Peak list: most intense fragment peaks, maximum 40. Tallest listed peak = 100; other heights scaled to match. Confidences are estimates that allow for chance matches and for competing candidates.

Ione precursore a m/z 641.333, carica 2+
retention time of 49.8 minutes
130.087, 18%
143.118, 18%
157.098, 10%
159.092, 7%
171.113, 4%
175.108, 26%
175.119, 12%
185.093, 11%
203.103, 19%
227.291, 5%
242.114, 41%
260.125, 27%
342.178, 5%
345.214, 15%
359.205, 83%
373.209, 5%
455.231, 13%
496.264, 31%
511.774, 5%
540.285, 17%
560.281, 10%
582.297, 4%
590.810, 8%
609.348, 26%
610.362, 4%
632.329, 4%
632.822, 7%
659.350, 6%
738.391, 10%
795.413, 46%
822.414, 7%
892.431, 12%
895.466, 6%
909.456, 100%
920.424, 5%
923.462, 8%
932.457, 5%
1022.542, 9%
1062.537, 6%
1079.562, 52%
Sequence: TTGINGELHPSR
Reliability: 99%
Mods: none; Molecular formula: C53H88N18O19; Theoretical neutral mass: 1280.6473 Da; Cleavages seen: 10 of 11; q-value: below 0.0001; Peptide ends: one end was not made by the enzyme
Fragment annotation: int. GI-CO 143.118, int. GI 171.113, a2 175.108, y1 175.119, b2-H2O 185.093, b2 203.103, b3-H2O 242.114, b3 260.125, y3-NH3 342.178, a4 345.214, y3 359.205, b4 373.209, y8++ 455.231, y4 496.264, y9++ 511.774, y10++ 540.285, y11-NH3++ 582.297, y11++ 590.810, y5 609.348, p-H2O++ 632.329, p-NH3++ 632.822, y6 738.391, y7 795.413, y8-NH3 892.431, a9 895.466, y8 909.456, b9 923.462, y9 1022.542, y10-NH3 1062.537, y10 1079.562

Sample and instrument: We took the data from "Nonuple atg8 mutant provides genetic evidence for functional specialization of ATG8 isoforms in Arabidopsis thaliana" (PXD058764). The specimen is from Arabidopsis thaliana. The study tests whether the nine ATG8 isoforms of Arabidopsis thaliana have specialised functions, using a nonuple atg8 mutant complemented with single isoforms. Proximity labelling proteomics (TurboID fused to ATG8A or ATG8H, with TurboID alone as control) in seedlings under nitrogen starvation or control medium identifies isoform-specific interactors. Experimental condition: strain: Col-0; material: seedlings, 7-day-old; extract: streptavidin pull-down of biotinylated proteins, on-bead trypsin digest. Digestion was done with trypsin. Note that the data were acquired on Orbitrap Exploris 480 with HCD fragmentation.